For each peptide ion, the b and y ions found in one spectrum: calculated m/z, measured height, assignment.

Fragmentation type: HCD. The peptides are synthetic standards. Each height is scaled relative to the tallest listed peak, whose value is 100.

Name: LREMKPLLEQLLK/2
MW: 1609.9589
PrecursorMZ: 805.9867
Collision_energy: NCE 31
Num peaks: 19
147.113 30 y(1)
260.197 37 y(2)
270.192 14 b(2)
373.281 25 y(3)
399.235 7 b(3)
477.305 8 y(8)^2
501.340 18 y(4)
530.276 16 b(4)
555.821 7 b(9)^2
619.850 54 b(10)^2
630.382 12 y(5)
658.370 48 b(5)
676.392 100 b(11)^2
732.934 33 b(12)^2
868.507 15 b(7)
953.603 32 y(8)
981.591 23 b(8)
1110.634 21 b(9)
1351.777 20 b(11)

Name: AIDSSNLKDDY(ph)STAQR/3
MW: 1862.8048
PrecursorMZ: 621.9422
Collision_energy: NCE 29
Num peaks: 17
175.119 3 y(1)
185.128 11 b(2)
300.155 3 b(3)
374.215 2 y(3)
475.262 2 y(4)
562.294 3 y(5)
582.240 5 y(9)^2
638.782 5 y(10)^2
695.804 5 y(11)^2
739.320 9 y(12)^2
782.836 26 y(13)^2
805.324 3 y(6)
840.349 100 y(14)^2
896.891 3 y(15)^2
920.351 3 y(7)
1035.378 12 y(8)
1163.473 5 y(9)

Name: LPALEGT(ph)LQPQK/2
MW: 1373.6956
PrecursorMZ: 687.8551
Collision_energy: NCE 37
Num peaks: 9
147.113 20 y(1)
211.144 28 b(2)
275.171 5 y(2)
282.181 33 b(3)
372.224 100 y(3)
500.283 6 y(4)
613.367 10 y(5)
851.402 5 y(7)
1164.566 4 y(10)

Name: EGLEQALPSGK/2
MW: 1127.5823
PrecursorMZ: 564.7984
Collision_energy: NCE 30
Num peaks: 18
147.113 1 y(1)
187.071 13 b(2)
204.134 7 y(2)
291.166 8 y(3)
300.155 8 b(3)
350.703 1 y(7)^2
388.219 100 y(4)
429.198 3 b(4)
471.766 1 y(9)^2
501.303 18 y(5)
557.257 1 b(5)
572.340 28 y(6)
628.294 3 b(6)
700.399 22 y(7)
741.378 2 b(7)
829.441 21 y(8)
942.525 2 y(9)
999.547 2 y(10)

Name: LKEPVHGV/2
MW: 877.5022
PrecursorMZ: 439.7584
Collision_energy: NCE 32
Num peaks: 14
118.086 3 y(1)
175.108 7 y(2)
242.186 21 b(2)
312.167 100 y(3)
352.708 4 b(6)^2
371.229 24 b(3)
381.219 2 b(7)^2
383.216 27 y(7)^2
411.235 10 y(4)
508.288 60 y(5)
567.350 4 b(5)
637.330 35 y(6)
704.409 2 b(6)
765.425 17 y(7)

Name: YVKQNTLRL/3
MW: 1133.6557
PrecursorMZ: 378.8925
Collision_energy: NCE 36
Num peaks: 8
288.203 54 y(2)
401.287 50 y(3)
436.769 19 y(7)^2
502.335 35 y(4)
519.293 8 b(4)
616.378 50 y(5)
744.436 100 y(6)
872.531 12 y(7)

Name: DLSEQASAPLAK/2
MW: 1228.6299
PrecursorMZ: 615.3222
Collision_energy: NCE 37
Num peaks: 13
147.113 9 y(1)
218.150 27 y(2)
229.118 38 b(2)
316.150 10 b(3)
331.234 6 y(3)
428.287 100 y(4)
445.193 2 b(4)
499.324 17 y(5)
586.356 31 y(6)
657.393 36 y(7)
785.452 12 y(8)
914.494 6 y(9)
1001.526 11 y(10)

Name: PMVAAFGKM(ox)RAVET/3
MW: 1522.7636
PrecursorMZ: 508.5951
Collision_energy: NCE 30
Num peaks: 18
120.066 77 y(1)
229.101 69 b(2)
328.169 23 b(3)
399.206 15 b(4)
454.237 15 y(8)^2
470.243 23 b(5)
527.771 15 y(9)^2
553.286 15 b(10)^2
563.290 38 y(10)^2
575.315 15 y(5)
588.804 31 b(11)^2
598.808 38 y(11)^2
638.339 8 b(12)^2
648.342 100 y(12)^2
702.860 15 b(13)^2
713.863 69 y(13)^2
722.350 15 y(6)
907.467 15 y(8)

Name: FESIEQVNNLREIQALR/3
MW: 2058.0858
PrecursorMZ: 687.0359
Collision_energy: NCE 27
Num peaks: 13
175.119 3 y(1)
277.118 37 b(2)
364.150 14 b(3)
487.299 1 y(4)
499.809 2 y(8)^2
556.830 2 y(9)^2
613.852 13 y(10)^2
663.386 14 y(11)^2
727.415 25 y(12)^2
791.937 59 y(13)^2
848.479 18 y(14)^2
891.995 100 y(15)^2
956.516 10 y(16)^2